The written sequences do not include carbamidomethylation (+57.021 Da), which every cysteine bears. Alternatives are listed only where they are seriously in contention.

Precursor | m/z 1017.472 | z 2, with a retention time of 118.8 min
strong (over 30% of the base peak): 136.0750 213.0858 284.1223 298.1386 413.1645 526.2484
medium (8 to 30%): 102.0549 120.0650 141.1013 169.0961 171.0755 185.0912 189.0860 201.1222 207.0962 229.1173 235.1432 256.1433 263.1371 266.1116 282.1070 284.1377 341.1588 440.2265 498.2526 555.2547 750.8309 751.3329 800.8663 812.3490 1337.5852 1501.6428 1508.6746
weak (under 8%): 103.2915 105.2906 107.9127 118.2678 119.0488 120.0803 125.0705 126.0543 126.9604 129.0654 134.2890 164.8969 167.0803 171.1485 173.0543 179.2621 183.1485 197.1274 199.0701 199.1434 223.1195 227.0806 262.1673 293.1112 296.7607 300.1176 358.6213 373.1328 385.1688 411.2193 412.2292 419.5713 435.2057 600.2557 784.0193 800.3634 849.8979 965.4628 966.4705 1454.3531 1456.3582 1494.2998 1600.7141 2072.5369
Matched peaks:
ion	m/z
y1 +T	120.0650
y2 +S	207.0962
y4 +VE	435.2057
y14	1508.6746
b2 +DP	213.0858
b3 +A	284.1223
b4 +E	413.1645
b5 +I	526.2484
b9	965.4628
b13	1337.5852
y1-18	102.0549
y2-18	189.0860
b3-18	266.1116
a2	185.0912
a4	385.1688
a5	498.2526
GA internal	129.0654
PA-28 internal	141.1013
PA internal	169.0961
VV-28 internal	171.1485
DG internal	173.0543
VV internal	199.1434
VE-28 internal	201.1222
VE internal	229.1173
YV-28 internal	235.1432
PW-28 internal	256.1433
YV internal	263.1371
PW internal	284.1377
EY internal	293.1112
PAE internal	298.1386
PWG internal	341.1588
DGAE internal	373.1328
PAEI internal	411.2193
PWGV internal	440.2265
PWGVD internal	555.2547
Y immonium	136.0750
b9 isotope	966.4705
Candidate: DPAEIPWGVDGAEYVVEST (confidence 99%)
PTMs: none | Formula: C91H132N20O33 | Bonds covered: 9 of 18 | Neutral mass: 2032.929 Da | Stretches of unproven order: D1-P2, P6-V9, D10-E13, Y14-V15, V16-E17

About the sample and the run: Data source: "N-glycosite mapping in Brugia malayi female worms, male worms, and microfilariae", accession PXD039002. The sample was prepared from Brugia malayi. Experimental condition: material: whole worms; time: adult female; treatment: PNGase F deglycosylation in 18O water; extract: total tryptic peptides (no enrichment). Proteins were cut into peptides with trypsin. MS instrument: Q Exactive | fragmentation: HCD.